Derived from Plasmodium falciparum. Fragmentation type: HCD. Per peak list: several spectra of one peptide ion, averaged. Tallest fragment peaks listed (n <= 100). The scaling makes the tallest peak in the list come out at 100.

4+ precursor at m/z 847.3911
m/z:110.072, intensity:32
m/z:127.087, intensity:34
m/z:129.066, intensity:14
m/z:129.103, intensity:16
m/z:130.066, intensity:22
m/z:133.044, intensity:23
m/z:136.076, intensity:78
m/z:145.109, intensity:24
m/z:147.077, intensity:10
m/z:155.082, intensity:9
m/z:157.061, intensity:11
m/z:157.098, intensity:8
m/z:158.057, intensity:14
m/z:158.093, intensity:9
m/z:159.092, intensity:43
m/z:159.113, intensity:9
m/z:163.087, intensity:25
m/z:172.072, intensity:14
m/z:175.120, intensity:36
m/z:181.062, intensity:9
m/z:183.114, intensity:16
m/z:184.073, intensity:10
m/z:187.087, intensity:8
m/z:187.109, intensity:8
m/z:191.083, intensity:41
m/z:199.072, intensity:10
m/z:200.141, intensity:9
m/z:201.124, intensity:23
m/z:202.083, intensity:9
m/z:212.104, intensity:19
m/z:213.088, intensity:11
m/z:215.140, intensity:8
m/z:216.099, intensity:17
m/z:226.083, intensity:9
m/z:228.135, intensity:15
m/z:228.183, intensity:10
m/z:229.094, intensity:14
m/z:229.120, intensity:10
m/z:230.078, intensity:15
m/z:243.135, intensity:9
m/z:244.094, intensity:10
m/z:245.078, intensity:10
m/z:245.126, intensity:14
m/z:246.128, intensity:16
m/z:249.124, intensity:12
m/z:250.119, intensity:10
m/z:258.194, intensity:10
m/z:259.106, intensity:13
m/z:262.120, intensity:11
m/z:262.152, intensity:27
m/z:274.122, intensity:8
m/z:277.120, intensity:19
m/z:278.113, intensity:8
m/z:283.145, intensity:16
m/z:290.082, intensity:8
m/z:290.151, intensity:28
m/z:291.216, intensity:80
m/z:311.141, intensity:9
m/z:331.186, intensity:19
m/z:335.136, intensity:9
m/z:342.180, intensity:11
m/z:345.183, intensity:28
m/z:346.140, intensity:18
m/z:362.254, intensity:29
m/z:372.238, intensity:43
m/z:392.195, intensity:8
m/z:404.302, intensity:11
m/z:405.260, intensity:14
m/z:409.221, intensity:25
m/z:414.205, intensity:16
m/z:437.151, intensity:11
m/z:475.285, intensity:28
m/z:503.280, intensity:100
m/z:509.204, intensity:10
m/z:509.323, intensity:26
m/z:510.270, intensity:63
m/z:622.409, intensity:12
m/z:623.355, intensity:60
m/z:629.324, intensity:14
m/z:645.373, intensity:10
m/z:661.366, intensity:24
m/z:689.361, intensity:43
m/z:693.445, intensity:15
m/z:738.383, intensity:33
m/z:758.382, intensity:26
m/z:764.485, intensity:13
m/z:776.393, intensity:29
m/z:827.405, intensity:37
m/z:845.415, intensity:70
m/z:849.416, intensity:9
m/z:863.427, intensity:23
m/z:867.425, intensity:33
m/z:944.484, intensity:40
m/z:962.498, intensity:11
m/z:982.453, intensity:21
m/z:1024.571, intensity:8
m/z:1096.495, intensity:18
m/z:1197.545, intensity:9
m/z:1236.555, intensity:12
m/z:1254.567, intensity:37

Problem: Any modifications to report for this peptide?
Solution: Yes, the peptide bears an iTRAQ 4-plex tag on the N-terminus and carbamidomethylation on C16.

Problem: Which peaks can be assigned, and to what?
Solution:
175.120,y1 +R
262.152,y2 +S
409.221,y3 +F
510.270,y4 +T
623.355,y5 +I
738.383,y6 +D
867.425,y7 +E
982.453,y8 +D
1096.495,y9 +N
1197.545,y10 +T
1254.567,y11 +G
258.194,b1 +(itraq4)-I
372.238,b2 +N
503.280,b3 +M
689.361,b4 +W
776.393,b5 +S
863.427,b6 +S
962.498,b7 +V
158.093,y1-17
245.126,y2-17
392.195,y3-17
849.416,y7-18
1236.555,y11-18
758.382,b5-18
845.415,b6-18
944.484,b7-18
475.285,a3
661.366,a4
159.113,int(SV-28)
172.072,int(GN)
183.114,int(LS-18)
187.109,int(SV)
201.124,int(LS)
202.083,int(ND-28)
215.140,int(IT)
216.099,int(TN)
229.120,int(DI)
230.078,int(ND)
245.078,int(DE)
246.128,int(WS-28)
249.124,int(TF)
250.119,int(NY-28)
259.106,int(SGN)
274.122,int(WS)
277.120,int(FE)
278.113,int(NY)
283.145,int(YF-28)
290.082,int(EC(cam))
311.141,int(YF)
335.136,int(GNY)
345.183,int(LSSG)
346.140,int(SSGN)
437.151,int(FEC(cam))
133.044,Imm-C(cam)
136.076,Imm-Y
159.092,Imm-W
145.109,whole tag

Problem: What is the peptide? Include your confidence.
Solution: (itraq4)-INMWSSVLSSGNYFEC(cam)LGTNDEDITFSR
Confidence: very high

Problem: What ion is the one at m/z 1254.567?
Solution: m/z 1254.567 corresponds to y11, i.e. the last 11 residues (GTNDEDITFSR), charge 1+.